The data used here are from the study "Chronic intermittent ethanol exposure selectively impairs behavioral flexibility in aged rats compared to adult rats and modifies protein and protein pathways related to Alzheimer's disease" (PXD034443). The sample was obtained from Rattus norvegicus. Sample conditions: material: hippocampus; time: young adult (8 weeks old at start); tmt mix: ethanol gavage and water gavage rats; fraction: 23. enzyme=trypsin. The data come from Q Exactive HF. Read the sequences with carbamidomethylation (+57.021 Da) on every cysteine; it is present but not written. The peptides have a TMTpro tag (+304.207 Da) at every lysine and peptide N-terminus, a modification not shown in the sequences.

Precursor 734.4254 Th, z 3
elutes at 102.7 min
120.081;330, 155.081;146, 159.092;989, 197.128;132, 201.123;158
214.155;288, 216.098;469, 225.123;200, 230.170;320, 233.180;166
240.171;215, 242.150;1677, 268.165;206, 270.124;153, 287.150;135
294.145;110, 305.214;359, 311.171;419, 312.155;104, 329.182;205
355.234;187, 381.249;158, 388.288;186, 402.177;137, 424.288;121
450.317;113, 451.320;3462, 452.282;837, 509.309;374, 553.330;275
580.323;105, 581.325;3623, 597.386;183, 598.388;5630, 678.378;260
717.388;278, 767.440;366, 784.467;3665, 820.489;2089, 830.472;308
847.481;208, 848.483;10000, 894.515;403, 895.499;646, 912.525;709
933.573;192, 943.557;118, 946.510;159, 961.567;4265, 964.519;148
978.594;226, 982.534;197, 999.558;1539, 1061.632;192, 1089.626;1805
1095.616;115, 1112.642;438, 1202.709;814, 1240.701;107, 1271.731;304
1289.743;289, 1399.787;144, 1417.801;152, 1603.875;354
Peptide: FEPGILQLSQWFK
Confidence: 99%
Could also be: none found
Mods: only the fixed ones | Chemical formula: C94[13C]14H163N19[15N]4O25 | Mass error: +0.1 ppm | Share of listed intensity explained: 95% | Bond coverage: 11 of 12 | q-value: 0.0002 | Residues whose order the peaks leave open: G4-I5
Matched peaks: b5 = 848.483, y2 = 598.388, b6 = 961.567, y3 = 784.467, b2 = 581.325, y1 = 451.320, a5 = 820.489, b7 = 1089.626, LQ internal = 242.150, y5 = 999.558, imm. W = 159.092, b1 = 452.282, b8 = 1202.709, y4 = 912.525, y4-NH3 = 895.499, SQ internal = 216.098, y6 = 1112.642, QLS-H2O internal = 311.171, y4-H2O = 894.515, PGILQ internal = 509.309, y3-NH3 = 767.440, intact tag = 305.214, b11 = 1603.875, imm. F = 120.081, b5-H2O = 830.472, b9-H2O = 1271.731, b9 = 1289.743, LQ-CO internal = 214.155, b4-H2O = 717.388, a2 = 553.330, b3 = 678.378, PGI internal = 268.165, QLS internal = 329.182, y5-NH3 = 982.534, a6 = 933.573, a7 = 1061.632, ILQ internal = 355.234, LS internal = 201.123, PGIL internal = 381.249, b10 = 1417.801, PG internal = 155.081, b10-H2O = 1399.787, SQW internal = 402.177, a1 = 424.288, b6-H2O = 943.557, y6-NH3 = 1095.616, y7 = 1240.701